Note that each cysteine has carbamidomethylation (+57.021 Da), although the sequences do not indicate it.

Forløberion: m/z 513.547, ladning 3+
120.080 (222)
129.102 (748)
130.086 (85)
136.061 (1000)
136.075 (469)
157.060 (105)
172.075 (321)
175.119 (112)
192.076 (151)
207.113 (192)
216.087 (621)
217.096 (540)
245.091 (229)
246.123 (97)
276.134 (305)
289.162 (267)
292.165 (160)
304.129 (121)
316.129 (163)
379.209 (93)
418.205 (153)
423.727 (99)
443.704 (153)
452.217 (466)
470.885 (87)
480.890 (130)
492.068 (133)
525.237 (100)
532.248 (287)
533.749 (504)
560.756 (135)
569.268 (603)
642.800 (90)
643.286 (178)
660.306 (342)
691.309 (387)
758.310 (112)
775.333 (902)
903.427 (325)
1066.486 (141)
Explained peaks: 175.119 y1 +R, 289.162 y2 +N, 418.205 y3 +E, 532.248 y4 +N, 660.306 y5 +Q, 775.333 y6 +D, 903.427 y7 +K, 452.217 y7^2, 1066.486 y8 +Y, 533.749 y8^2, 569.268 y9^2 +A, 642.800 y10^2 +F, 643.286 y5-NH3, 758.310 y6-NH3, 443.704 y7-NH3^2, 525.237 y8-NH3^2, 560.756 y9-NH3^2, 157.060 b2-H3PO4, 304.129 b3-H3PO4, 480.890 prec-H3PO4^3, 292.165 YK internal, 120.080 immonium F, 136.075 immonium Y
Best candidate: S[+79.9663]SFAYKDQNENR (0.55) or SS[+79.9663]FAYKDQNENR (0.45)
These differ only in where the modification sits.
From protein: Protein SCAF11 (SCAF11, Q99590) | Protein positions: 1085-1096 | Measured neutral mass: 1537.619 Da

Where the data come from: The sample was obtained from Homo sapiens. The experiment used Orbitrap Fusion as its mass spectrometer.